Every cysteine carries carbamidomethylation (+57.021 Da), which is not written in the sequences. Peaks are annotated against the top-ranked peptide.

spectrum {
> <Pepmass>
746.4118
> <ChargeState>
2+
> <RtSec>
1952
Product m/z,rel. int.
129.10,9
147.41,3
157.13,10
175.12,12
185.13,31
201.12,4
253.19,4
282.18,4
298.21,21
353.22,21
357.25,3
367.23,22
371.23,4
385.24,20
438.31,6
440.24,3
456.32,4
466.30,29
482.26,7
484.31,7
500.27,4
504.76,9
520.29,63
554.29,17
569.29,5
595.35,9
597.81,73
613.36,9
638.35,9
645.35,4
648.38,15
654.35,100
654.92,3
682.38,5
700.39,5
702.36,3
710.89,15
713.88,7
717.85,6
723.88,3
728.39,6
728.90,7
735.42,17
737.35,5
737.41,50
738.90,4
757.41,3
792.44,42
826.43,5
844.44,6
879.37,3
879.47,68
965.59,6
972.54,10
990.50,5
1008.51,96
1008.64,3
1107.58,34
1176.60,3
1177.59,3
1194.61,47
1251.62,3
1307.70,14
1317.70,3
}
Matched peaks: y1 +R 175.12, y4 +PFT 520.29, y5 +K 648.38, y6 +S 735.42, y7 +G 792.44, y8 +S 879.47, y8++ 440.24, y9 +E 1008.51, y9++ 504.76, y10 +V 1107.58, y10++ 554.29, y11 +S 1194.61, y11++ 597.81, y12 +L 1307.70, y12++ 654.35, y13++ +L 710.89, b2 +AL 185.13, b3 +L 298.21, b4 +S 385.24, b5 +V 484.31, b6 +E 613.36, b7 +S 700.39, b8 +G 757.41, b9 +S 844.44, b10 +K 972.54, b13 +PFT 1317.70, y9-H2O 990.50, y11-H2O 1176.60, y11-NH3 1177.59, y12-H2O++ 645.35, b4-H2O 367.23, b5-H2O 466.30, b6-H2O 595.35, b7-H2O 682.38, b9-H2O 826.43, a2 157.13, a4 357.25, a5 456.32, precursor-H2O++ 737.41, internal LS 201.12
Potential peptides:
* ALLSVESGSKPFTR - 99%
Modified residues: none; Elemental formula: C66H110N18O21; Calculated mass: 1490.8093 Da; Explained intensity: 87%; Precursor neutral mass: 1490.809 Da; Residues whose order the peaks leave open: P11-T13

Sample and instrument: The sample: run type: standard. Fragmentation method: HCD. Source: synthetic peptides.